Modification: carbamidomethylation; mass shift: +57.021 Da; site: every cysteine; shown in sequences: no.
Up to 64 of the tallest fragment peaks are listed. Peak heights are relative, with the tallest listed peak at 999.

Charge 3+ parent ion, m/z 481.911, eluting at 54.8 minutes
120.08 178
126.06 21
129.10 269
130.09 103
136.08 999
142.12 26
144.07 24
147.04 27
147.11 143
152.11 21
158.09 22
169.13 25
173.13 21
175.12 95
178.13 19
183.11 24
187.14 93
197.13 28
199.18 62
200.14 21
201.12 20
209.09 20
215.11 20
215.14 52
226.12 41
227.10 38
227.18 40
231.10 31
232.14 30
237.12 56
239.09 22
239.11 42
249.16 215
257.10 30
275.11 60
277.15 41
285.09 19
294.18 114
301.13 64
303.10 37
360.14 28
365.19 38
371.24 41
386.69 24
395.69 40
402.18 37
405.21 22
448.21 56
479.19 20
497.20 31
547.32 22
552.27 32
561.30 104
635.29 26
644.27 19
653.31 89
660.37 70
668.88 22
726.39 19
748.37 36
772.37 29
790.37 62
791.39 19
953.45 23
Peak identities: 147.11 is y1 +K; 294.18 is y2 +F; 552.27 is y4 +EE; 653.31 is y5 +T; 790.37 is y6 +H; 395.69 is y6 2+; 953.45 is y7 +Y; 277.15 is b2 +YL; 129.10 is y1-H2O; 130.09 is y1-NH3; 405.21 is y3-H2O; 772.37 is y6-H2O; 386.69 is y6-H2O 2+; 249.16 is a2; 187.14 is LT-CO internal; 197.13 is LT-H2O internal; 199.18 is LL-CO internal; 215.14 is LT internal; 227.18 is LL internal; 231.10 is TE internal; 239.11 is HT internal; 301.13 is YH internal; 360.14 is TEE internal; 402.18 is TYH internal; 497.20 is HTEE internal; 120.08 is immonium F; 136.08 is immonium Y
Putative IDs:
1. YLLTYHTEEFK (near certain)
Elemental formula: C69H98N14O20 | Calculated mass: 1442.7082 Da | Cleavages seen: 7 of 10 | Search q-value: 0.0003

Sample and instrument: Digest: trypsin. Setup: Q Exactive, HCD.